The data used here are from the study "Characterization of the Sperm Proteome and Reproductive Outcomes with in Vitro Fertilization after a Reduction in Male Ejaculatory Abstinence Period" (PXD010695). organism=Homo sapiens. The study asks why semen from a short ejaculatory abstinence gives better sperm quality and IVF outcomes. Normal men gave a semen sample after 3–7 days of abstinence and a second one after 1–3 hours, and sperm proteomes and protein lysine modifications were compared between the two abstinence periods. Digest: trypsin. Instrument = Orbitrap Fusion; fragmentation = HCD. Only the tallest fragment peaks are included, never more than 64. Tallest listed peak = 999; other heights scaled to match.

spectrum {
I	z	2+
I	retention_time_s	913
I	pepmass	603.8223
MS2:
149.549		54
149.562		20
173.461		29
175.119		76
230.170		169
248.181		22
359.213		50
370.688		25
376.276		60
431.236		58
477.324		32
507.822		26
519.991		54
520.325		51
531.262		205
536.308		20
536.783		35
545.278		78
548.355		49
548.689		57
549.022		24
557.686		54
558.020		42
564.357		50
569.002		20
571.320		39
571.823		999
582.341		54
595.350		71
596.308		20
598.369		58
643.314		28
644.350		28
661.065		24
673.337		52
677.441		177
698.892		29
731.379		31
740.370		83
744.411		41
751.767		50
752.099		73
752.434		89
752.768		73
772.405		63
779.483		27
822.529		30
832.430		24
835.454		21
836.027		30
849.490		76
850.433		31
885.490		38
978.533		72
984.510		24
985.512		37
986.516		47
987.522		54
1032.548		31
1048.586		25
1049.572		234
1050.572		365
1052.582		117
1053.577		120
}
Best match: [TMT6plex]-AEDQVLM[Oxidation]R
Assignment confidence: very likely, 90%
Alternative assignments: -
Elemental formula: C47[13C]4H88N13[15N]O17S
Calculated monoisotopic mass: 1205.6277 Da
Precursor mass error: +1.9 ppm
Share of listed intensity explained: 32%
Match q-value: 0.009
Organism: Homo sapiens
Assigned peaks:
  175.119 y1
  545.278 b3
  673.337 b4
  772.405 b5
  885.490 b6
  598.369 y5-CH4SO
  744.411 a5
  571.823 precursor-CH4SO 2+
  230.170 whole tag
Likely also present: [TMT6plex]-EGDLSTK[TMT6plex] [z=2] - y1 376.276, y2 477.324, b3 531.262, y3 564.357, b4 644.350, y4 677.441, b5 731.379, b6 832.430, y6 849.490